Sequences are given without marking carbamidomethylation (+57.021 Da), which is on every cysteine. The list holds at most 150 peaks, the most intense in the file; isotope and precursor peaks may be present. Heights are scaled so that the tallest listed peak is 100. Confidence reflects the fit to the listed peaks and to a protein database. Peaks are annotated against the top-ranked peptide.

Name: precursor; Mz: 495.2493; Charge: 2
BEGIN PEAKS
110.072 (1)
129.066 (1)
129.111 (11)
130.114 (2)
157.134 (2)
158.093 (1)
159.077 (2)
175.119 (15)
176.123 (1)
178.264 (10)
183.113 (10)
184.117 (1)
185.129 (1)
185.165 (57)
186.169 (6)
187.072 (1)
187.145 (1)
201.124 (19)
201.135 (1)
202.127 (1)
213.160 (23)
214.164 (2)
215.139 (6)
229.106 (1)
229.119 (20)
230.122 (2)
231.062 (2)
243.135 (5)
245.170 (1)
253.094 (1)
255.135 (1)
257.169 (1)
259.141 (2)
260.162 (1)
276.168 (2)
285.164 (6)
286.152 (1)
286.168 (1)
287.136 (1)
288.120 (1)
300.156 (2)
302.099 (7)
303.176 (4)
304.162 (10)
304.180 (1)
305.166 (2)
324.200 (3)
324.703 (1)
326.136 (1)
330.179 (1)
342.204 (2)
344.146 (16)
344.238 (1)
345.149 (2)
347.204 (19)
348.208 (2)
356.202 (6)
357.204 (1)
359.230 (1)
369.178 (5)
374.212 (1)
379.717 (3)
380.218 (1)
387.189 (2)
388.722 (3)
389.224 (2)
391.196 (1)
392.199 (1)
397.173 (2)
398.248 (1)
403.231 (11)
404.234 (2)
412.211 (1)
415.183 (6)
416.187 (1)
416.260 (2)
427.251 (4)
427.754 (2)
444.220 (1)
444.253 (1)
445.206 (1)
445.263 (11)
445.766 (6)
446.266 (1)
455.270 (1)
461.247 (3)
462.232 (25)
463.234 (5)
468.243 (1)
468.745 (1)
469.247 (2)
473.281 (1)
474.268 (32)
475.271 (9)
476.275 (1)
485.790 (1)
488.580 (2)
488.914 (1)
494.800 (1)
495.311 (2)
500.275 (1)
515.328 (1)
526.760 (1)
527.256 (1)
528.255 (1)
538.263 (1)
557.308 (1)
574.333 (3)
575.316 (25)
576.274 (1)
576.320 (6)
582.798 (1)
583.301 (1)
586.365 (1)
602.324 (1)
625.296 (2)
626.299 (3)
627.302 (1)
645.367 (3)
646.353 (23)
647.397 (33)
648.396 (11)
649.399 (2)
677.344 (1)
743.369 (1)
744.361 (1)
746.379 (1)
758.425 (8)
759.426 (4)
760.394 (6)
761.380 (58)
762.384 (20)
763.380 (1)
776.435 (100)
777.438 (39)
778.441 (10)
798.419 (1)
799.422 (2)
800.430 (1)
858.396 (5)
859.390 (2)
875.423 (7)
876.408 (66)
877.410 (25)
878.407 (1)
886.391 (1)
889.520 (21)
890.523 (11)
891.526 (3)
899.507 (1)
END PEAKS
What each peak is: 175.119 = y1 +R, 276.168 = y2 +T, 347.204 = y3 +A, 462.232 = y4 +N[Deamidated], 575.316 = y5 +L, 646.353 = y6 +A, 761.380 = y7 +D, 876.408 = y8 +D, 229.119 = b2 +ID, 344.146 = b3 +D, 415.183 = b4 +A, 158.093 = y1-NH3, 259.141 = y2-NH3, 330.179 = y3-NH3, 444.220 = y4-H2O, 445.206 = y4-NH3, 557.308 = y5-H2O, 743.369 = y7-H2O, 744.361 = y7-NH3, 858.396 = y8-H2O, 326.136 = b3-H2O, 397.173 = b4-H2O, 201.124 = a2, 387.189 = a4, 157.134 = int AL-CO, 159.077 = int DA-CO, 185.129 = int AL, 187.072 = int DA, 231.062 = int DD, 288.120 = int N[Deamidated]AT, 300.156 = int DAL, 302.099 = int DDA, 176.123 = y1 isotope, 202.127 = a2 isotope, 230.122 = b2 isotope, 345.149 = b3 isotope, 348.208 = y3 isotope, 416.187 = b4 isotope, 463.234 = y4 isotope, 576.320 = y5 isotope, 762.384 = y7 isotope, 763.380 = y7 2nd isotope, 877.410 = y8 isotope, 878.407 = y8 2nd isotope
Matches:
  IDDALN[Deamidated]ATR: 0.99
Modifications: deamidation on N6
Monoisotopic mass: 988.4825 Da
Intensity explained: 40%
Cleavages seen: 8 of 8
Source protein: Chaperonin GroEL 1 (groEL1, Q2KBZ7)
Species: Rhizobium etli
Precursor neutral mass: 988.484 Da
Order taken from the database: none

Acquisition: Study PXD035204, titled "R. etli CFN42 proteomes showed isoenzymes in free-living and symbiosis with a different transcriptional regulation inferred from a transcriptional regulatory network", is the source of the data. Sample: Rhizobium etli CFN 42. Conditions of this sample: strain: CFN42; material: free-living cells; setting: free-living culture; time: 6 h growth; medium: minimal medium with ammonium chloride and succinate. Protease for the digest: trypsin. Instrument: LTQ, HCD.